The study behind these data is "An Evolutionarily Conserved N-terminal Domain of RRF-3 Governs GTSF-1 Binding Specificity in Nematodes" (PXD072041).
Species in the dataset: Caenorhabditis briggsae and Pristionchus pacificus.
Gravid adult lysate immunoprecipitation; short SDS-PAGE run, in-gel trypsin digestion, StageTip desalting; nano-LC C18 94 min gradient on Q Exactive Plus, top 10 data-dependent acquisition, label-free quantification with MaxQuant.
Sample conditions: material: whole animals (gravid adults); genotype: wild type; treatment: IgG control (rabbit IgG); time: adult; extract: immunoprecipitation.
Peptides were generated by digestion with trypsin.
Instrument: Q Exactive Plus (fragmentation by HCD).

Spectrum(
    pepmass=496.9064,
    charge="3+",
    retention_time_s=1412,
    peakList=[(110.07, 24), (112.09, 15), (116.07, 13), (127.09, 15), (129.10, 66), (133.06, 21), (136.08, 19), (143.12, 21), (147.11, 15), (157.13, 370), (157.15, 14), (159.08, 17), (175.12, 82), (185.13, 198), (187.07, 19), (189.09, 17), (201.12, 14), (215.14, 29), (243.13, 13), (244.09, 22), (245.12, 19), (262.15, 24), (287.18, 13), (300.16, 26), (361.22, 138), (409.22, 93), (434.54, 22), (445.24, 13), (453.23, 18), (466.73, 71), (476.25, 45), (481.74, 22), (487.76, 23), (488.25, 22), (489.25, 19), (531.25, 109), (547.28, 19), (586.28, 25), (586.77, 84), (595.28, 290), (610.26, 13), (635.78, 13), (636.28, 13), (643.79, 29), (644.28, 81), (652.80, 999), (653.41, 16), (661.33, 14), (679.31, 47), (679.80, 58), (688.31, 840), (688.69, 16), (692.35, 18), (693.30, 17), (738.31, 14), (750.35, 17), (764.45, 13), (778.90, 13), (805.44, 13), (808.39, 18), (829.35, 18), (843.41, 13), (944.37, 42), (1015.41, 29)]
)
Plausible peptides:
1) LADQEDRNADVSR (99%)
Mods: none; Elemental formula: C58H97N21O25; Mass error: +0.6 ppm; Explained intensity: 84%; Cleavages seen: 12 of 12; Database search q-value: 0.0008; Organism: Pristionchus pacificus; Precursor neutral mass: 1487.697 Da; Residues whose order the peaks leave open: none
Marked peaks:
175.12 → y1
262.15 → y2
361.22 → y3
476.25 → y4
547.28 → y5
661.33 → y6
409.22 → y7^2+
466.73 → y8^2+
531.25 → y9^2+
595.28 → y10^2+
652.80 → y11^2+
688.31 → y12^2+
185.13 → b2
300.16 → b3
245.12 → y2-NH3
586.28 → y10-H2O^2+
586.77 → y10-NH3^2+
643.79 → y11-H2O^2+
644.28 → y11-NH3^2+
679.31 → y12-H2O^2+
679.80 → y12-NH3^2+
157.13 → a2
159.08 → internal AD-CO
187.07 → internal AD
244.09 → internal DQ
112.09 → imm(R-NH3)